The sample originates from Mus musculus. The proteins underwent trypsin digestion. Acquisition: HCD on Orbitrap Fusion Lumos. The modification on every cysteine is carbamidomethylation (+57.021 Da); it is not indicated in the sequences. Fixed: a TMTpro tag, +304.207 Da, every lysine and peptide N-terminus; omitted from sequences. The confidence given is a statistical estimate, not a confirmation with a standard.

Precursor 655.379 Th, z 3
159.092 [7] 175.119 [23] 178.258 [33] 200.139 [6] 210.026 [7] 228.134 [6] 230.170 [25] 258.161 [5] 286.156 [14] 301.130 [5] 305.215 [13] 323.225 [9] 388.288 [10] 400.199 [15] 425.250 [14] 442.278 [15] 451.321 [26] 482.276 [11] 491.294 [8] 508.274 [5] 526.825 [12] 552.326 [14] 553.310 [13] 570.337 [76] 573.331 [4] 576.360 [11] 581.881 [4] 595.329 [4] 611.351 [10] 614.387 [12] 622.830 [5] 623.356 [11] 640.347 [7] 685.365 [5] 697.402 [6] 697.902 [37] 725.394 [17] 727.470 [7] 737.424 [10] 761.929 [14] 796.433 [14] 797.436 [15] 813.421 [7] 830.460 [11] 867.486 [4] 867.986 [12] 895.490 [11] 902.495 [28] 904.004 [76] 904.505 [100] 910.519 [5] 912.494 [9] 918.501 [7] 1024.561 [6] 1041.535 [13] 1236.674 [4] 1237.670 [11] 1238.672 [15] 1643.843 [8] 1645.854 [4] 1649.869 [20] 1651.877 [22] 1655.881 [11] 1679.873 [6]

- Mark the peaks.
  y1 +R 175.12, y4 +PGL 442.28, y5 +Q 570.34, y6 +D 685.37, y7 +Q 813.42, y8 +V 912.49, y9 +E 1041.54, y10 2+ +K 737.42, b1 +W 491.29, b3 2+ +KE 526.83, b4 2+ +V 576.36, b6 2+ +QD 697.90, b7 2+ +Q 761.93, y4-NH3 425.25, y5-NH3 553.31, b9-NH3 2+ 830.46, Imm-W 159.09, whole tag 305.22

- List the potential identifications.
  WKEVQDQPGLR [0.99]

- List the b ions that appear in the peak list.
  b1, b3, b4, b6 and b7.

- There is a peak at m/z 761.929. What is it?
  Ion: b7 2+. m/z: 761.929. Corresponds to the first 7 residues (WKEVQDQ), charge 2+.